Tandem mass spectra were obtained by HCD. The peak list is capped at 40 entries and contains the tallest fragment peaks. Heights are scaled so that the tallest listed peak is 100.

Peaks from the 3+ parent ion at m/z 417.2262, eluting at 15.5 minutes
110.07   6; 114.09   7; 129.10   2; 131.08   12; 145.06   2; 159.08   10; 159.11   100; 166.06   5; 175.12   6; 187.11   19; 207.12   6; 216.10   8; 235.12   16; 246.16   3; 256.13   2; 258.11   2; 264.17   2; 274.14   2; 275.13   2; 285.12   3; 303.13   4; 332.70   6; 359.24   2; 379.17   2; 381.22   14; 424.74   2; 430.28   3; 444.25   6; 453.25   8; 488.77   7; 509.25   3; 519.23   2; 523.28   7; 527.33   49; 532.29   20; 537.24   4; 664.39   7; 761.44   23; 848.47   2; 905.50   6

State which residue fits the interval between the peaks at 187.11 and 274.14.
Observed difference: 87.03. Matching residue: serine (S). Residue mass: 87.03.

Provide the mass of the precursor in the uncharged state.
(m/z − 1.00728) × 3 = 1248.657 Da.

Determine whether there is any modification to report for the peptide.
Modifications to report: none.

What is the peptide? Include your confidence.
SVSAGSPHPAIAR
Chance of being right: 0.99

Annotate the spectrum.
y1 (175.12), y2 (246.16), y3 (359.24), y4 (430.28), y5 (527.33), y5++ (264.17), y6 (664.39), y6++ (332.70), y7 (761.44), y7++ (381.22), y8 (848.47), y8++ (424.74), y9 (905.50), y9++ (453.25), y10++ (488.77), y11++ (532.29), b2 (187.11), b3 (274.14), y9-H2O++ (444.25), y11-H2O++ (523.28), b3-H2O (256.13), a2 (159.11), int. SA-CO (131.08), int. GS (145.06), int. SA (159.08), int. PH-CO (207.12), int. SAG (216.10), int. PH (235.12), int. SAGS (303.13), int. GSPH (379.17), imm. H (110.07)